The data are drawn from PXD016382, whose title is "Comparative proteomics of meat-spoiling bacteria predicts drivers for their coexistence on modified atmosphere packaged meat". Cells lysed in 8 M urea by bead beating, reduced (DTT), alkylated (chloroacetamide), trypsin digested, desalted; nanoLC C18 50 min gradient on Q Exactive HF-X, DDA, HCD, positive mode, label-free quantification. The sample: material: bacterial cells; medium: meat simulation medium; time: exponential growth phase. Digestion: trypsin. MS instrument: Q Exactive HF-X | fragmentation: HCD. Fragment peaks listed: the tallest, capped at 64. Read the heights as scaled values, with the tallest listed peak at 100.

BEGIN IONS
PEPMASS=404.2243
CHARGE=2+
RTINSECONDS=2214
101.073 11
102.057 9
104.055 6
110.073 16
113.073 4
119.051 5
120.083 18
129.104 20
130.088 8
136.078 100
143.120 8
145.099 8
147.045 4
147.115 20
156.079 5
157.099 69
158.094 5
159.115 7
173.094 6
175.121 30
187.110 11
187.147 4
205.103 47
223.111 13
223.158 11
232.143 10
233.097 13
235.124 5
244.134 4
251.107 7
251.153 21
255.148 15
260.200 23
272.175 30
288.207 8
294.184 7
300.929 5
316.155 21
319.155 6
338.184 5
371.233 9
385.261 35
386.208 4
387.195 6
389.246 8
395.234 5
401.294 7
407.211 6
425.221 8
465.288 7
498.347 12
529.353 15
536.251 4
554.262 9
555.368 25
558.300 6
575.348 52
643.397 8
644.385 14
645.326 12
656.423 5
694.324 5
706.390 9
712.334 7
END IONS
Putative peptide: TMSDLLK, probability 0.95
Formula: C34H62N8O12S | Calculated monoisotopic mass: 806.4208 Da | Matched intensity: 22% | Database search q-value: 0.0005 | Protein match: Uncharacterized protein (KIJ07_07390, A0ABS7V559) | Protein's organism: Leuconostoc gelidum | Stretches of unproven order: S3-L5
Peak labels:
imm(M) 104.055
y1-H2O 129.104
y1-NH3 130.088
y1 147.115
a2 205.103
b2 233.097
y2 260.200
y5 575.348
y6 706.390